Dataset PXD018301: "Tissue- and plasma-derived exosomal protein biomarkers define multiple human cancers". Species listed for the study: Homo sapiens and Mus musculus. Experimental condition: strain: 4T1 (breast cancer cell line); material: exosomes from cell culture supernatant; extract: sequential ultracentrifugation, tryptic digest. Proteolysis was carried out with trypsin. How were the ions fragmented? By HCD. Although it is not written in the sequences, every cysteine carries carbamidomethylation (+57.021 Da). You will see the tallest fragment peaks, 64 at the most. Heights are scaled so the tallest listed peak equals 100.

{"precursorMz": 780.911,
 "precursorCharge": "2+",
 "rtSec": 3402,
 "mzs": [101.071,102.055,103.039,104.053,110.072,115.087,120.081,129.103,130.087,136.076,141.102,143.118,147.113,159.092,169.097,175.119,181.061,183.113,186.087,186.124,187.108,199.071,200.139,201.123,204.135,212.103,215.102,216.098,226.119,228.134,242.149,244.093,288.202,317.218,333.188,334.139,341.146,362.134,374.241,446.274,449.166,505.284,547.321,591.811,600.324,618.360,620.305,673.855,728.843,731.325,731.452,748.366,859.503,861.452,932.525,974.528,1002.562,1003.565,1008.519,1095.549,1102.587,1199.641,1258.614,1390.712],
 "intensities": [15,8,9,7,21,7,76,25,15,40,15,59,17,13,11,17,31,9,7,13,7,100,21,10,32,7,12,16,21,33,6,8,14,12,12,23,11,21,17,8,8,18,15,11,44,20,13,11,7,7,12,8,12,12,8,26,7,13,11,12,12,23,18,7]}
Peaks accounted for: {"175.119": "y1", "333.188": "y3", "446.274": "y4", "547.321": "y5", "618.360": "y6", "859.503": "y8", "974.528": "y9", "1102.587": "y10", "1199.641": "y11", "600.324": "y11++", "673.855": "y12++", "215.102": "b2", "591.811": "y11-NH3++", "187.108": "a2", "341.146": "int PQD", "101.071": "Imm-Q", "120.081": "Imm-F"}
Call: VDFPQDQLATLTGR 0.90
Formula: C68H109N19O23
Calculated mass: 1559.7944 Da
Explained intensity: 29%
Backbone bonds with an ion: 10 of 13